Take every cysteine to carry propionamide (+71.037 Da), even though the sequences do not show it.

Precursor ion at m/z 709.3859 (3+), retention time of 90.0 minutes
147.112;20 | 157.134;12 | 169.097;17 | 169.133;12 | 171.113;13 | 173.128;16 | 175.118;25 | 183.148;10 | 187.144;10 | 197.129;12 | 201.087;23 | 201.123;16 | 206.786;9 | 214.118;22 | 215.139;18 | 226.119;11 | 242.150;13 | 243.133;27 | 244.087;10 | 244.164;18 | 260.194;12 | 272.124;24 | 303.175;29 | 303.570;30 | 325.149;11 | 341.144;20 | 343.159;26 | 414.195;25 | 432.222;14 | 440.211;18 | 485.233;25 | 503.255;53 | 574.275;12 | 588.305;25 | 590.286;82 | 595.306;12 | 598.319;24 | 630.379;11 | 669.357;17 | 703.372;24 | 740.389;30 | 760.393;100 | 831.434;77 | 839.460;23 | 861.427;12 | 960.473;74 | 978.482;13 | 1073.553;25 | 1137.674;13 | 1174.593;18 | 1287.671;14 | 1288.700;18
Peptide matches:
- AAAEAALAAVLTLEAGLSAEQR, probability 99%
Modified residues: none
Explained intensity: 74%
Cleavages seen: 19 of 21
Organism: Bos taurus
Observed mass: 2125.136 Da
Annotation:
147.112;20 <?> | 157.134;12 <?> | 169.097;17 <?> | 169.133;12 <?> | 171.113;13 <internal AV> | 173.128;16 <internal LS-CO> | 175.118;25 <y1> | 183.148;10 <?> | 187.144;10 <internal LT-CO> | 197.129;12 <internal LT-H2O> | 201.087;23 <internal AE> | 201.123;16 <internal LS> | 206.786;9 <?> | 214.118;22 <b3> | 215.139;18 <internal LT> | 226.119;11 <?> | 242.150;13 <internal AAV> | 243.133;27 <internal LE> | 244.087;10 <?> | 244.164;18 <?> | 260.194;12 <?> | 272.124;24 <internal AAE> | 303.175;29 <y2> | 303.570;30 <?> | 325.149;11 <b4-H2O> | 341.144;20 <?> | 343.159;26 <b4> | 414.195;25 <b5> | 432.222;14 <y3> | 440.211;18 <?> | 485.233;25 <b6> | 503.255;53 <y4> | 574.275;12 <?> | 588.305;25 <?> | 590.286;82 <y5> | 595.306;12 <?> | 598.319;24 <b7> | 630.379;11 <?> | 669.357;17 <b8> | 703.372;24 <y6> | 740.389;30 <b9> | 760.393;100 <y7> | 831.434;77 <y8> | 839.460;23 <b10> | 861.427;12 <?> | 960.473;74 <y9> | 978.482;13 <?> | 1073.553;25 <y10> | 1137.674;13 <?> | 1174.593;18 <y11> | 1287.671;14 <y12> | 1288.700;18 <?>

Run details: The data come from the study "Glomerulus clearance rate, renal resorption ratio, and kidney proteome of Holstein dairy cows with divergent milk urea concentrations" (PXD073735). Biological source: Bos taurus. Sample details: strain: German Holstein; material: kidney cortex and medulla; medium: total mixed ration, 15% crude protein. The proteins were cleaved with trypsin. Instrument used: Q Exactive HF.